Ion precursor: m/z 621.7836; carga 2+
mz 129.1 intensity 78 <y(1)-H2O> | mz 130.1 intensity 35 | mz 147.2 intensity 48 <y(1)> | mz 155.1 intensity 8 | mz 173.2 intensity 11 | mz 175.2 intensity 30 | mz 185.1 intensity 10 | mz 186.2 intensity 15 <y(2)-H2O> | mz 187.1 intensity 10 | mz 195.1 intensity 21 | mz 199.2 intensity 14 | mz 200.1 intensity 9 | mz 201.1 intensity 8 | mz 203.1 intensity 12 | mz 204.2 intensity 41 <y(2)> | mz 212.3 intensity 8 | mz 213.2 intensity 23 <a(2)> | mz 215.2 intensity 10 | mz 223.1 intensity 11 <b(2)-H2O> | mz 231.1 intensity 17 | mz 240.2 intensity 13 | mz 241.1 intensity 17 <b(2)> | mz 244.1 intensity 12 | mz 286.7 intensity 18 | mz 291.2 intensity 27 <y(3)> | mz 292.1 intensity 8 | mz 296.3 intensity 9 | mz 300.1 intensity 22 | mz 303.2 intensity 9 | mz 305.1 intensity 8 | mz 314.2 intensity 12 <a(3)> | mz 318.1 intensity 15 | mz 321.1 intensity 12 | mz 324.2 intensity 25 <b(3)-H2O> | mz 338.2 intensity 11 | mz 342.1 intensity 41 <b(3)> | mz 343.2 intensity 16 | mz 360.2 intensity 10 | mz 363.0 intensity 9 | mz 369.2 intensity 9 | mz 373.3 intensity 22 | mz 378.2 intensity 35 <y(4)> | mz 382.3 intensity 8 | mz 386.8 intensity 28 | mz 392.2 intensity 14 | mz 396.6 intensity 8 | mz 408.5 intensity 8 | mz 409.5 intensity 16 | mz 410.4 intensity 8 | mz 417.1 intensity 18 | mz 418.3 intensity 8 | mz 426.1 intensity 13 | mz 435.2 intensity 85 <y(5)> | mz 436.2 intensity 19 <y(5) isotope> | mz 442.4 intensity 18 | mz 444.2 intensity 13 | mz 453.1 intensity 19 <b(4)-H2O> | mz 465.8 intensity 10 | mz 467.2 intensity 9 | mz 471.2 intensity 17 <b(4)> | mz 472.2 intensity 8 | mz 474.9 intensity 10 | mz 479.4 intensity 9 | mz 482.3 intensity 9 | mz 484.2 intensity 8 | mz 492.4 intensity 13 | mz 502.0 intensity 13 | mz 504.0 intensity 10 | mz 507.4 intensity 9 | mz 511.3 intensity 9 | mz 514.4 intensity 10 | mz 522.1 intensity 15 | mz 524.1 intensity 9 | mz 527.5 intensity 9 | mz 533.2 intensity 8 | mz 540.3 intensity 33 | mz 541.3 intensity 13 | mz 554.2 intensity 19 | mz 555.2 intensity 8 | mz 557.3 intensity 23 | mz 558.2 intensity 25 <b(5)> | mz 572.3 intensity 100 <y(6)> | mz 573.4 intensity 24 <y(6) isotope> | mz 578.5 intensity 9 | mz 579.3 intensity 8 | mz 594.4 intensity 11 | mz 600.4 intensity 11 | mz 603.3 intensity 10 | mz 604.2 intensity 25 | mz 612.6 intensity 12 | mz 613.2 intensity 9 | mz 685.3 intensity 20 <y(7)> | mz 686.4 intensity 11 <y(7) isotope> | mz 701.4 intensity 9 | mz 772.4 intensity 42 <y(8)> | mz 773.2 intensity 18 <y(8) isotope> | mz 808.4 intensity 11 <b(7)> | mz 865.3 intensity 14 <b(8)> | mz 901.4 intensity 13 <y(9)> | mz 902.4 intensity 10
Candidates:
1) (-nh3)-QETESLHGSSGK (0.99)
Calculated monoisotopic mass: 1241.5524 Da
Mass error: +0.2 ppm
Matched intensity: 46%
Bond coverage: 10 of 11
Protein: Exocyst complex component 1 (Exoc1, Q8R3S6)
Species: Mus musculus
Residues the ladder does not order: Q1-E2

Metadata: Organism: Mus musculus. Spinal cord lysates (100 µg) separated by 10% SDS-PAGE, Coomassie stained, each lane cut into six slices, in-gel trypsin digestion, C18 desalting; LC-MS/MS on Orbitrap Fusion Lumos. Recorded for this sample: material: spinal cord lysate; extract: SDS-PAGE gel slice, in-gel trypsin digest. Measurements were performed with Orbitrap Fusion Lumos as the instrument. Low-resolution MS/MS; allow 0.5 m/z on fragment masses.